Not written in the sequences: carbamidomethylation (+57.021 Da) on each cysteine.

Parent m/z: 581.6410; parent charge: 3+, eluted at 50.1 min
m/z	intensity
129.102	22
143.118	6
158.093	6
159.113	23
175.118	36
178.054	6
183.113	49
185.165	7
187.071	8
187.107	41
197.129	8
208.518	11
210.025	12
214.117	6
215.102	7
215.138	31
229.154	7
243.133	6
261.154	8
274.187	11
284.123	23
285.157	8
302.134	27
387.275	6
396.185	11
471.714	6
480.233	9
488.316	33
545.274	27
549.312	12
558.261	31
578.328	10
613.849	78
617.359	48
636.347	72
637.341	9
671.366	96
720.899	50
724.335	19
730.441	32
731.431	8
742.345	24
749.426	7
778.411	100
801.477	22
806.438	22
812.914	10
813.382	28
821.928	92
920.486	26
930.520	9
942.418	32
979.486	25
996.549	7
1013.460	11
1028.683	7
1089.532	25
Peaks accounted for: 175.118 [y1], 274.187 [y2], 387.275 [y3], 488.316 [y4], 617.359 [y5], 730.441 [y6], 801.477 [y7], 930.520 [y8], 558.261 [b5], 742.345 [b7], 813.382 [b8], 942.418 [b9], 471.714 [b9(2+)], 1013.460 [b10], 158.093 [y1-17], 724.335 [b7-18]
Top candidate: RENASPSAEALETIVR
Reliability: 99%
Molecular formula: C72H123N23O27 | Calculated monoisotopic mass: 1741.8959 Da | Precursor mass error: +3.0 ppm | Protein match: Threonine--tRNA ligase (thrS, A0A9R0UAJ9) | Protein positions: 646-661 | Organism: Amycolatopsis mediterranei | Measured neutral mass: 1741.901 Da

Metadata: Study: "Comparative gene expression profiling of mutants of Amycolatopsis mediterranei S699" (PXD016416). Sample from Amycolatopsis mediterranei S699. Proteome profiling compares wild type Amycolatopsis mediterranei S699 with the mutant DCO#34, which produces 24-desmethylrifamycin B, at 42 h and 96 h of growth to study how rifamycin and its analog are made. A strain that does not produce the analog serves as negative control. Cells lysed in SDS/DTT buffer with heat-freeze cycles and bead beating, acetone/TCA precipitation, trypsin digestion (in-solution or in-gel), nanoLC C18 reversed-phase with data-dependent MS/MS on an Orbitrap. Sample conditions: material: cells. Protein cleavage by trypsin. These spectra were measured on Q Exactive.